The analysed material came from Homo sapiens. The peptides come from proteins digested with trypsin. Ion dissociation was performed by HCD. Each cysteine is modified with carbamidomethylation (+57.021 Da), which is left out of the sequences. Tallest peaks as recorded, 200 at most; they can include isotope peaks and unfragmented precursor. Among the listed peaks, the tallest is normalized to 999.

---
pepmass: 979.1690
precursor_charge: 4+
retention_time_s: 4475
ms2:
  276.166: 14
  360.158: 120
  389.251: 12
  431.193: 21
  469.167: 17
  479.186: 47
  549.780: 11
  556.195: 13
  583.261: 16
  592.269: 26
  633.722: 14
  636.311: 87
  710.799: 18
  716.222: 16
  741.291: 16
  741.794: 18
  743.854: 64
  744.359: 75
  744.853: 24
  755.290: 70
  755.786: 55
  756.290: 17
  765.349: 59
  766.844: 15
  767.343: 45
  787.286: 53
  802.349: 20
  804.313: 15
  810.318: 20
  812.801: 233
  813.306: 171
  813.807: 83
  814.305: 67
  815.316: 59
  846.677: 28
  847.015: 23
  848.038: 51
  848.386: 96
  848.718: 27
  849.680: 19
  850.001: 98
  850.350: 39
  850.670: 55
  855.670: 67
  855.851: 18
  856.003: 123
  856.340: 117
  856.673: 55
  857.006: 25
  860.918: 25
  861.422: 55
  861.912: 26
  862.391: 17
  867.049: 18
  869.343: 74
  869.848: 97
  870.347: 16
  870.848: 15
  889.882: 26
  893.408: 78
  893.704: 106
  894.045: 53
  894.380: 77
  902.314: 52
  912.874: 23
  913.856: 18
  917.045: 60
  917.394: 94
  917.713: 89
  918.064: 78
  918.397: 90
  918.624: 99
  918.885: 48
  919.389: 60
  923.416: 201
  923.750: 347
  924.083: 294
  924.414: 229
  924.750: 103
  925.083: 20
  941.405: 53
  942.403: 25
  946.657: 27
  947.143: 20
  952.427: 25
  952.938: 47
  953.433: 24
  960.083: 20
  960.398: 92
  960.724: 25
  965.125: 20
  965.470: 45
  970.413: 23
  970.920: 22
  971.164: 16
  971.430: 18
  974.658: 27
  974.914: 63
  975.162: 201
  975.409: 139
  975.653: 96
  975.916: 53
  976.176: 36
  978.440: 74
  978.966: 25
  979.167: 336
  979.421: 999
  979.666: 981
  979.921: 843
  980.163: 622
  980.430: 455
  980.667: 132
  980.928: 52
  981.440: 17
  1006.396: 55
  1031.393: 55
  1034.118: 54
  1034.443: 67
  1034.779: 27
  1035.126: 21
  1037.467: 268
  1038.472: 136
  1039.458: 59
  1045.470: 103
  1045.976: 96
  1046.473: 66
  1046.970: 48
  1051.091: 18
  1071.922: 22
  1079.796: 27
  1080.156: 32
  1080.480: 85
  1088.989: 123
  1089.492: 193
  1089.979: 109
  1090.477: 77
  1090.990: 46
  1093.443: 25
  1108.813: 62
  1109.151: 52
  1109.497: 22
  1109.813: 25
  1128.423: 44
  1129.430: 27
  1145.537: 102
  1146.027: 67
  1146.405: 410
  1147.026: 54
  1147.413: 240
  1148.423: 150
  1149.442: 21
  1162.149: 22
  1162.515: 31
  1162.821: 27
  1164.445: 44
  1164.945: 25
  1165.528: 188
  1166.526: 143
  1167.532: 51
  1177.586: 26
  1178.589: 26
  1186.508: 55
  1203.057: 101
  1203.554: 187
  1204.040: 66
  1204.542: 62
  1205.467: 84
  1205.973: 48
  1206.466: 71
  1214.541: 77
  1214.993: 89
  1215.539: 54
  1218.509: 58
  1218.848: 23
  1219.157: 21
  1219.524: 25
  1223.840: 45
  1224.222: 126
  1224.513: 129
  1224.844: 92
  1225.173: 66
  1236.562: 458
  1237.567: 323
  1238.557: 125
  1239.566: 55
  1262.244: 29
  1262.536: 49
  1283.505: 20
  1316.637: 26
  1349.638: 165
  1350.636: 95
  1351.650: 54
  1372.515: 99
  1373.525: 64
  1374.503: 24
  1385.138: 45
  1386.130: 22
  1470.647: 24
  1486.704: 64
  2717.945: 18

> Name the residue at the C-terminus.
R (arginine).

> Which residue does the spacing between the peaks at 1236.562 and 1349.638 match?
The step is 113.076; leucine or isoleucine (L/I) has residue mass 113.084 and matches it.

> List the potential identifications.
MLDACSHSEDPEHDISGEMNATHIAQGSQESCITR (very strong, 99%)

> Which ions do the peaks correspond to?
276.166: y2, 360.158: b3, 389.251: y3, 431.193: b4, 469.167: int HSED, 479.186: int DPEH, 583.261: y10^2, 592.269: int PEHDI, 636.311: y5, 743.854: y13^2, 744.359: y13^2 isotope, 755.290: b13^2, 755.786: b13^2 isotope, 756.290: b13^2 2nd isotope, 765.349: y6, 802.349: y22^3, 812.801: b14^2, 813.306: b14^2 isotope, 813.807: b14^2 2nd isotope, 814.305: b14^2 3rd isotope, 848.038: y23^3, 855.670: b23^3, 856.003: b23^3 isotope, 856.340: b23^3 2nd isotope, 856.673: b23^3 3rd isotope, 869.343: b15^2, 869.848: b15^2 isotope, 870.347: b15^2 2nd isotope, 870.848: b15^2 3rd isotope, 893.408: y7, 912.874: b16^2, 917.045: b25^3, 923.416: y25^3, 923.750: y25^3 isotope, 924.083: y25^3 2nd isotope, 924.414: y25^3 3rd isotope, 952.427: y17^2, 974.658: parent-H2O^4, 974.914: parent-NH3^4, 975.162: parent-NH3^4 isotope, 975.409: parent-NH3^4 2nd isotope, 975.653: parent-NH3^4 3rd isotope, 979.167: parent^4, 979.421: parent^4 isotope, 979.666: parent^4 2nd isotope, 979.921: parent^4 3rd isotope, 1031.393: b9, 1037.467: y9, 1038.472: y9 isotope, 1045.470: y19^2, 1045.976: y19^2 isotope, 1046.473: y19^2 2nd isotope, 1046.970: y19^2 3rd isotope, 1080.480: y20-NH3^2, 1088.989: y20^2, 1089.492: y20^2 isotope, 1093.443: b30^3, 1128.423: b20^2, 1145.537: y21^2, 1146.405: b10, 1147.413: b10 isotope, 1148.423: b10 2nd isotope, 1165.528: y10, 1166.526: y10 isotope, 1167.532: y10 2nd isotope, 1203.057: y22^2, 1203.554: y22^2 isotope, 1205.467: b22-H2O^2, 1205.973: b22-H2O^2 isotope, 1206.466: b22-H2O^2 2nd isotope, 1223.840: y33^3, 1236.562: y11, 1237.567: y11 isotope, 1349.638: y12, 1350.636: y12 isotope, 1351.650: y12 2nd isotope, 1372.515: b12, 1373.525: b12 isotope, 1486.704: y13